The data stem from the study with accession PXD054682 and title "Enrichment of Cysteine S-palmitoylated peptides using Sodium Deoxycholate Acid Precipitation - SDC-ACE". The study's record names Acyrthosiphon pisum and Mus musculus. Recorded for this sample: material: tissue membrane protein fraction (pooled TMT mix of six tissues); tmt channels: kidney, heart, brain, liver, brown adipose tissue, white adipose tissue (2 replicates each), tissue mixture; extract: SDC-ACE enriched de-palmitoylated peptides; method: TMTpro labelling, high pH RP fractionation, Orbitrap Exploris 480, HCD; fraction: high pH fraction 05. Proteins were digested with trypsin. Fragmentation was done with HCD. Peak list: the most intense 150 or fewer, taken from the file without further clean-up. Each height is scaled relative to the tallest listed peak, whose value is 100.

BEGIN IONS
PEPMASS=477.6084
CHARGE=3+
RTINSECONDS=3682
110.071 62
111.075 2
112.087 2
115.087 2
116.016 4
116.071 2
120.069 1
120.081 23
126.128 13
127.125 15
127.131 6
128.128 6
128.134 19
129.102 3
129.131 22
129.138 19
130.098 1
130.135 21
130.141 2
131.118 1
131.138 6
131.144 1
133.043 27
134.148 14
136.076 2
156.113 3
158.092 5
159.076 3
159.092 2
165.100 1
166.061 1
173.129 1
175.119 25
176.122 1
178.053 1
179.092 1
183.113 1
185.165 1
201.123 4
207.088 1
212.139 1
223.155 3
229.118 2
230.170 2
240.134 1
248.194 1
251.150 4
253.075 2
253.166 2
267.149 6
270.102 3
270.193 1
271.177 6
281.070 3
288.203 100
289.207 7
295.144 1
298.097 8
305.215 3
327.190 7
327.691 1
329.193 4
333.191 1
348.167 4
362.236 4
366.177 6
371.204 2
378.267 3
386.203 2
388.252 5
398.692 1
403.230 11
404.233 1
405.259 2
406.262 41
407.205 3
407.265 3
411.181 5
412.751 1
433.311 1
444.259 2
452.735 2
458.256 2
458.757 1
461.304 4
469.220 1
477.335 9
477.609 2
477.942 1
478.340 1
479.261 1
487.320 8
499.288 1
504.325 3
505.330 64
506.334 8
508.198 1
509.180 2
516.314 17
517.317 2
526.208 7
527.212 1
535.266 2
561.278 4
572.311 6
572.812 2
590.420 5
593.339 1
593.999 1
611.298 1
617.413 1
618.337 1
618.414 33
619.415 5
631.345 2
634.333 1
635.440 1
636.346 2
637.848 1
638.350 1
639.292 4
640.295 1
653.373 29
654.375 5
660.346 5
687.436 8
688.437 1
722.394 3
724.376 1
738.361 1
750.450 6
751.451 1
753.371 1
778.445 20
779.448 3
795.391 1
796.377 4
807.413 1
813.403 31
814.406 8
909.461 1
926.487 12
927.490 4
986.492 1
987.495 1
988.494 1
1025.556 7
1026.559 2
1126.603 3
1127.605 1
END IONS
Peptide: [TMTpro]-TVIC[Carbamidomethyl]HLDIR 99%
Molecular formula: C56[13C]7H108N16[15N]2O17S | Share of listed intensity explained: 82% | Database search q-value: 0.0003 | Protein match: R3H and coiled-coil domain-containing protein 1 (R3hcc1, Q8BSI6) | Protein's organism: Mus musculus | Neutral mass: 1429.803 Da
Fragment matches: 175.119 is y1, 288.203 is y2, 403.230 is y3, 516.314 is y4, 653.373 is y5, 327.190 is y5^2, 813.403 is y6, 407.205 is y6^2, 926.487 is y7, 1025.556 is y8, 406.262 is b1, 505.330 is b2, 618.414 is b3, 778.445 is b4, 458.256 is b5^2, 572.311 is b7^2, 158.092 is y1-17, 270.193 is y2-18, 271.177 is y2-17, 386.203 is y3-17, 499.288 is y4-17, 636.346 is y5-17, 795.391 is y6-18, 796.377 is y6-17, 398.692 is y6-17^2, 909.461 is y7-17, 487.320 is b2-18, 378.267 is a1, 590.420 is a3, 750.450 is a4, 477.609 is prec^3, 201.123 is internal LD-28, 223.155 is internal HL-28, 229.118 is internal LD, 251.150 is internal HL, 270.102 is internal C[Carbamidomethyl]H-28, 298.097 is internal C[Carbamidomethyl]H, 366.177 is internal HLD, 411.181 is internal IC[Carbamidomethyl]H, 479.261 is internal HLDI, 526.208 is internal C[Carbamidomethyl]HLD, 110.071 is imm H, 112.087 is imm R-17, 133.043 is imm C(cam), 305.215 is whole tag, 126.128 is reporter ion, 127.125 is reporter ion, 127.131 is reporter ion, 128.128 is reporter ion, 128.134 is reporter ion, 129.131 is reporter ion, 129.138 is reporter ion, 130.135 is reporter ion, 130.141 is reporter ion, 131.138 is reporter ion, 131.144 is reporter ion, 134.148 is reporter ion, 111.075 is imm H 13C, 176.122 is y1 13C, 289.207 is y2 13C, 327.691 is y5^2 13C, 404.233 is y3 13C, 407.265 is b1 13C, 458.757 is b5^2 13C, 477.942 is prec^3 13C, 506.334 is b2 13C, 517.317 is y4 13C, 527.212 is internal C[Carbamidomethyl]HLD 13C, 572.812 is b7^2 13C, 619.415 is b3 13C, 654.375 is y5 13C, 751.451 is a4 13C, 779.448 is b4 13C, 814.406 is y6 13C, 927.490 is y7 13C, 1026.559 is y8 13C